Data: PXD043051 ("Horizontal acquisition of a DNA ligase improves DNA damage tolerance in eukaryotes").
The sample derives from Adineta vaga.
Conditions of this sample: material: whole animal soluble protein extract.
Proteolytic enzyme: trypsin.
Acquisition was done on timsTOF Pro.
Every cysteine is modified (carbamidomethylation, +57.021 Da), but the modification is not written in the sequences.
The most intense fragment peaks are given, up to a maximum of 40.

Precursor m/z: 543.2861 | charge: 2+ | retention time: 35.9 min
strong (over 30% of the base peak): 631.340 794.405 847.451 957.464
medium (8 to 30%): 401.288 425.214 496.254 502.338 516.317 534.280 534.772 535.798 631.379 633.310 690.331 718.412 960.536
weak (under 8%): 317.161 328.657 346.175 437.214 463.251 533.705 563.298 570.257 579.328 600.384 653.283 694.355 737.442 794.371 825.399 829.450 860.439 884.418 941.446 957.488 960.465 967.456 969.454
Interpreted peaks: 794.41 = y6, 957.46 = y7, 631.34 = y5, 401.29 = y3, 516.32 = y4, 534.28 = p-H2O++, 534.77 = p-NH3++, 570.26 = b4, 437.21 = b3-H2O
Peptide call: KYYDDLLR [very strong, 99%]
Chemical formula: C50H76N12O15
Monoisotopic mass: 1084.5553 Da
Mass error: +2.2 ppm
Intensity explained: 52%
Backbone bonds with an ion: 5 of 7
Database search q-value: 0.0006
Precursor neutral mass: 1084.558 Da